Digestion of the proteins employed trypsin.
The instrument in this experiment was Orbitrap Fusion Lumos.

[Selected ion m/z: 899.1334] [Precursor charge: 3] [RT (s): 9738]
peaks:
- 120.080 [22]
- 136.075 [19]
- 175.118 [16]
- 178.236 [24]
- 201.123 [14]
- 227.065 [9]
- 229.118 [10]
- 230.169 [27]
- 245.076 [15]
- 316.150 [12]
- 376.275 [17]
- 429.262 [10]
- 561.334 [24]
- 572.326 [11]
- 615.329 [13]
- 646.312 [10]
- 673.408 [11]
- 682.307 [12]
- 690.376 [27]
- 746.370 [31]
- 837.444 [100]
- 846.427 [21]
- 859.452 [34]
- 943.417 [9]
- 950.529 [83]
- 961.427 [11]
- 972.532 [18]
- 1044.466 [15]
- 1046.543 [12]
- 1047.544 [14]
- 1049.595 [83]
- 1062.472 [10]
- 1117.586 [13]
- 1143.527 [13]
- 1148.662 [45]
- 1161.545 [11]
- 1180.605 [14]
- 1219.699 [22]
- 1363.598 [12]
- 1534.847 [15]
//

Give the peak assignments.
| m/z | ion |
|---|---|
| 175.118 | y1 |
| 561.334 | y5 |
| 690.376 | y6 |
| 837.444 | y7 |
| 950.529 | y8 |
| 1049.595 | y9 |
| 1148.662 | y10 |
| 1219.699 | y11 |
| 1534.847 | y14 |
| 245.076 | b2 |
| 961.427 | b6 |
| 1062.472 | b7 |
| 1161.545 | b8 |
| 1363.598 | b10 |
| 682.307 | b10++ |
| 227.065 | b2-H2O |
| 943.417 | b6-H2O |
| 1044.466 | b7-H2O |
| 1143.527 | b8-H2O |
| 201.123 | int. TV |
| 229.118 | int. DL |
| 316.150 | int. SDL |
| 673.408 | int. DK[+229.1629]TV |
| 120.080 | Imm-F |
| 230.169 | cleaved tag |

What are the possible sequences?
EDEDDK[+229.1629]TVSDLAVVLFETATLR 99%